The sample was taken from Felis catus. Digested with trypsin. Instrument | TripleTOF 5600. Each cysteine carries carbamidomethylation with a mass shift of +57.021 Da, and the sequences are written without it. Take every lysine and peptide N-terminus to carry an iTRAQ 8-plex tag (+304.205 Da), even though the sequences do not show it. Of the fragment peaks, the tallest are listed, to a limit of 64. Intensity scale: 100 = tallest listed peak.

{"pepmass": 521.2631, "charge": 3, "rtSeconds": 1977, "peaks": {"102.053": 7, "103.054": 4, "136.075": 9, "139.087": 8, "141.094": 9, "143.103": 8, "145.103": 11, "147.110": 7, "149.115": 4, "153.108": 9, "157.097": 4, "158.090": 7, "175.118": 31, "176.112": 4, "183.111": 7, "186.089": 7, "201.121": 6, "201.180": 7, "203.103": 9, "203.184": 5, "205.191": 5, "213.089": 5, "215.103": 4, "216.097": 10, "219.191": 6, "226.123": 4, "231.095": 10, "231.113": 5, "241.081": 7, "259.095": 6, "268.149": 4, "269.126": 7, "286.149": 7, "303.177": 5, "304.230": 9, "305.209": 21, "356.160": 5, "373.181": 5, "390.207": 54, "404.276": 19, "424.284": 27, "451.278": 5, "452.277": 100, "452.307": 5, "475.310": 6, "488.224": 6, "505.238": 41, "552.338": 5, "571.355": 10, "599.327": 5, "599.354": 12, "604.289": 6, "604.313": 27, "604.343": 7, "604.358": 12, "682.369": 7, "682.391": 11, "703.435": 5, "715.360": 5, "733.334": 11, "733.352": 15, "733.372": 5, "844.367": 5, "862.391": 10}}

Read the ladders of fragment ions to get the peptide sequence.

The precursor ion at m/z 521.2631 carries charge 3+, so its neutral mass is 1560.767 Da.

y ladder (C-terminus first), start = water + proton (19.018):
y1 175.118: +156.100 = R
y2 303.177: +128.059 = Q
y3 390.207: +87.030 = S
y4 505.238: +115.031 = D
y5 604.313: +99.075 = V
y6 733.352: +129.039 = E
y7 862.391: +129.039 = E
Taking the last y ion from MH+ leaves 699.38 = an unread stretch

b series, read from the N-terminus, beginning at a proton (1.007):
b1 452.277: +451.270 = F with the terminal +304.21
b2 599.354: +147.077 = F

Between the cleavages of b 599.354 and y 862.391, by the precursor mass: 101.04 = T

Answer: the peptide is FFTEEVDSQR, with calculated mass 1560.773 Da.

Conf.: 0.99
Interpreted peaks: 452.28: b1, 390.21: y3, 505.24: y4, 175.12: y1, 604.31: y5, 424.28: a1, 733.35: y6, 599.35: b2, 682.39: b3-H2O, 571.36: a2, 862.39: y7, 216.10: int(SQ), 286.15: y2-NH3, 158.09: y1-NH3, 241.08: int(EE-H2O), 259.10: int(EE), 303.18: y2, 844.37: y7-H2O, 373.18: y3-NH3, 215.10: int(VD)